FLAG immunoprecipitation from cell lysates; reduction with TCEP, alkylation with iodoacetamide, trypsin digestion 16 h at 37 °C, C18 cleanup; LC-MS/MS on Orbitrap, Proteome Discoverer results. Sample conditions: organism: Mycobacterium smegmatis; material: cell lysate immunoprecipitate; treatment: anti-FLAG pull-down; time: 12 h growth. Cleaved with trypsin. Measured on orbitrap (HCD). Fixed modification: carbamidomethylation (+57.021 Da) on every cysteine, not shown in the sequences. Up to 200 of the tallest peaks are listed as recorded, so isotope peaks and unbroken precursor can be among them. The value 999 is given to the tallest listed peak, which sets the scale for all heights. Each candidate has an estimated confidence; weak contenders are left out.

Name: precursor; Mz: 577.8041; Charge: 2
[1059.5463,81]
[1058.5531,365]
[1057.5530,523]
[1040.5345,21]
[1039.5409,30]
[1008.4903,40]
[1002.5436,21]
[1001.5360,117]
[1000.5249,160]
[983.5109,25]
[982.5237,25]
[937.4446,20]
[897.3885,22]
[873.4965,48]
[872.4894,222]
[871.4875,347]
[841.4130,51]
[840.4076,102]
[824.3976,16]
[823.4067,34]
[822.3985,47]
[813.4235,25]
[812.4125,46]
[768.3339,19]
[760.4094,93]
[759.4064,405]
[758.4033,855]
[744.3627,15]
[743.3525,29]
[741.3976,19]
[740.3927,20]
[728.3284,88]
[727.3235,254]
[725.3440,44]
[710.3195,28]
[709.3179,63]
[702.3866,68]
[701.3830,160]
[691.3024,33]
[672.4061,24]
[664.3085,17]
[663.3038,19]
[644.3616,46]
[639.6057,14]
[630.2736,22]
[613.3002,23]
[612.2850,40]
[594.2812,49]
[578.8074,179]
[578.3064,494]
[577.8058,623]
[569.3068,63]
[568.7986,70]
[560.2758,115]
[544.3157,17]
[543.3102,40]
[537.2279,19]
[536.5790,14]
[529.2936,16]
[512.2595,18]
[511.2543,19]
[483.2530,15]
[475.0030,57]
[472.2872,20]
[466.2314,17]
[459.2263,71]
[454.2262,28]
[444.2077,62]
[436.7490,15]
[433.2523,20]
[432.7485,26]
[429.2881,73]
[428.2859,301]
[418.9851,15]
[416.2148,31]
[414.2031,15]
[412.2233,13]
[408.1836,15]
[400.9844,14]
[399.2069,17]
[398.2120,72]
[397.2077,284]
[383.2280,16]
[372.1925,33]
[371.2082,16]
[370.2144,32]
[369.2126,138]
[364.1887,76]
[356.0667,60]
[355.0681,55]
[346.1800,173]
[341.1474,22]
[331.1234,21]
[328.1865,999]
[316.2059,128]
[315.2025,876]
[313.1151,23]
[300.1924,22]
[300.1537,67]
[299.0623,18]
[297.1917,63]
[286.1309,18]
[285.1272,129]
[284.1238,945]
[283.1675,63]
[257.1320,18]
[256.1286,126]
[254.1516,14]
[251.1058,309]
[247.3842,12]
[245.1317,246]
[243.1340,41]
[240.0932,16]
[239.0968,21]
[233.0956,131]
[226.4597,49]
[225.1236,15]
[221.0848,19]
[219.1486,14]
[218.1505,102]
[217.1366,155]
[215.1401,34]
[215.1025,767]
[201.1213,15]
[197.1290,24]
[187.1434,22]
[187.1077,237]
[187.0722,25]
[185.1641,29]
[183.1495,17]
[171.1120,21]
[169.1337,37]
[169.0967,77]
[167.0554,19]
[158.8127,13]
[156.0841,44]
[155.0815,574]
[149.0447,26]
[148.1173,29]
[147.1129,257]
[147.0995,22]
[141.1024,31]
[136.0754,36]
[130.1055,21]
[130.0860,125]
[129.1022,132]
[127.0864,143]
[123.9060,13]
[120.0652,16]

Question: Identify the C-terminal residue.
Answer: That is lysine (K).

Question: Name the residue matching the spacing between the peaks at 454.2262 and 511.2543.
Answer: The spacing of 57.0281 matches glycine (G), whose residue mass is 57.0215.

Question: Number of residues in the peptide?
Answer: It has 12 residues.

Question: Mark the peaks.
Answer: 127.0864 -> a2, 129.1022 -> y1-H2O, 130.0860 -> y1-NH3, 130.1055 -> y1-H2O+i, 141.1024 -> PA-CO internal, 147.1129 -> y1, 148.1173 -> y1+i, 155.0815 -> b2, 156.0841 -> b2+i, 169.0967 -> PA internal, 171.1120 -> LG internal, 187.0722 -> GE internal, 201.1213 -> y2-NH3, 215.1401 -> EL-CO internal, 218.1505 -> y2, 225.1236 -> EL-H2O internal, 243.1340 -> EL internal, 256.1286 -> a3, 257.1320 -> a3+i, 284.1238 -> b3, 285.1272 -> b3+i, 286.1309 -> b3+2i, 297.1917 -> y3-H2O, 300.1537 -> GEL internal, 315.2025 -> y3, 316.2059 -> y3+i, 331.1234 -> GGTD internal, 369.2126 -> a4, 370.2144 -> a4+i, 397.2077 -> b4, 398.2120 -> b4+i, 428.2859 -> y4, 429.2881 -> y4+i, 454.2262 -> b5, 483.2530 -> a6, 511.2543 -> b6, 543.3102 -> y5, 544.3157 -> y5+i, 568.7986 -> precursor-H2O²⁺, 577.8058 -> precursor²⁺, 578.3064 -> precursor²⁺+i, 578.8074 -> precursor²⁺+2i, 594.2812 -> b7-H2O, 644.3616 -> y6, 701.3830 -> y7, 702.3866 -> y7+i, 709.3179 -> b8-H2O, 710.3195 -> b8-H2O+i, 727.3235 -> b8, 728.3284 -> b8+i, 740.3927 -> y8-H2O, 741.3976 -> y8-H2O+i, 758.4033 -> y8, 759.4064 -> y8+i, 760.4094 -> y8+2i, 812.4125 -> a9, 822.3985 -> b9-H2O, 823.4067 -> b9-H2O+i, 840.4076 -> b9, 841.4130 -> b9+i, 871.4875 -> y9, 872.4894 -> y9+i, 873.4965 -> y9+2i, 982.5237 -> y10-H2O, 983.5109 -> y10-NH3, 1000.5249 -> y10, 1001.5360 -> y10+i, 1002.5436 -> y10+2i, 1008.4903 -> b11, 1039.5409 -> y11-H2O, 1057.5530 -> y11, 1058.5531 -> y11+i

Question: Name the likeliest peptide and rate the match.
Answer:
  PGELGGTDLPAK - 99%

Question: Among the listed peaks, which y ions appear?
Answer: y1, y2, y3, y4, y5, y6, y7, y8, y9, y10 and y11.

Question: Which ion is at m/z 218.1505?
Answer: m/z 218.1505 corresponds to y2, i.e. the last 2 residues (AK), charge 1+.

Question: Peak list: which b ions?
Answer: b2, b3, b4, b5, b6, b8, b9 and b11.

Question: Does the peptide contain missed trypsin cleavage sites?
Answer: Missed cleavages: none.